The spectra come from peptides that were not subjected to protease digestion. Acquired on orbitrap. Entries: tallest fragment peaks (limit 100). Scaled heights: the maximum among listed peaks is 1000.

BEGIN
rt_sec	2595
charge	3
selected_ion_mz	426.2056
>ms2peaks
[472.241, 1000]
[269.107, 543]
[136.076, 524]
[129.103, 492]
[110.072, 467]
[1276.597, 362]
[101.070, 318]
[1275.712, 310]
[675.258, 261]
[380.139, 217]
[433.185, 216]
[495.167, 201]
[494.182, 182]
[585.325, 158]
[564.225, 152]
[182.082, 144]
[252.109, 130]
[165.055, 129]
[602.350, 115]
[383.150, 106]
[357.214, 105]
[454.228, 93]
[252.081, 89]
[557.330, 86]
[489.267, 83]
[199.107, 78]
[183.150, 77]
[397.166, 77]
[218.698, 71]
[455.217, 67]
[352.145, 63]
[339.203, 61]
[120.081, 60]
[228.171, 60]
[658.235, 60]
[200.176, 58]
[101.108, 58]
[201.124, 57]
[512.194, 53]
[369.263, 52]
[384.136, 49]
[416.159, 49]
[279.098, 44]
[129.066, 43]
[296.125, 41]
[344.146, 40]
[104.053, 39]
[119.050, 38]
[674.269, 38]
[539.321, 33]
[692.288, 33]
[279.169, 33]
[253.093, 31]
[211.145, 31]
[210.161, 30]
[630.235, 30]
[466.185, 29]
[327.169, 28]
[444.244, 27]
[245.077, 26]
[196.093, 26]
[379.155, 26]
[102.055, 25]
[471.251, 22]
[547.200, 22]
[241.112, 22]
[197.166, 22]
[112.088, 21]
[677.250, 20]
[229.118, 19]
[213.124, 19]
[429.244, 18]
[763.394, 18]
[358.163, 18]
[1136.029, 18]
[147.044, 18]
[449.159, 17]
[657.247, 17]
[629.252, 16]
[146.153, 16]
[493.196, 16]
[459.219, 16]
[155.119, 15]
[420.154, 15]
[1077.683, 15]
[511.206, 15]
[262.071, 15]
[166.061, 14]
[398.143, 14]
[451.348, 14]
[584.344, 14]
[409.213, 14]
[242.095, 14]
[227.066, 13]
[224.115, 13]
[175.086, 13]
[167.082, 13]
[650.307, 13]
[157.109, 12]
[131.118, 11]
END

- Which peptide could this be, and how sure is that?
  KVEDIQMHNY
ID confidence: 0.99
Competing matches: -

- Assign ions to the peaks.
  182.082 is y1, 296.125 is y2, 433.185 is y3, 564.225 is y4, 692.288 is y5, 228.171 is b2, 357.214 is b3, 472.241 is b4, 585.325 is b5, 279.098 is y2-17, 416.159 is y3-17, 547.200 is y4-17, 675.258 is y5-17, 210.161 is b2-18, 211.145 is b2-17, 339.203 is b3-18, 454.228 is b4-18, 455.217 is b4-17, 101.108 is a1, 200.176 is a2, 444.244 is a4, 557.330 is a5, 1276.597 is precursor, 201.124 is internal-VE-28, 224.115 is internal-HN-28, 227.066 is internal-ED-18, 229.118 is internal-VE, 241.112 is internal-MH-28, 245.077 is internal-ED, 252.109 is internal-HN, 269.107 is internal-MH, 344.146 is internal-VED, 358.163 is internal-EDI, 383.150 is internal-MHN, 397.166 is internal-QMH, 511.206 is internal-QMHN, 101.070 is Q immonium, 102.055 is E immonium, 104.053 is M immonium, 110.072 is H immonium, 136.076 is Y immonium

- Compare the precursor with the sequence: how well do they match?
  Referenced to the computed m/z of 426.2045, the error is +2.5 ppm.

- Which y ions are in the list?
  y1, y2, y3, y4 and y5.

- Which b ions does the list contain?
  b2, b3, b4 and b5.

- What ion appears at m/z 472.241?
  You are looking at b4 at m/z 472.241, which corresponds to the first 4 residues (KVED), charge 1+.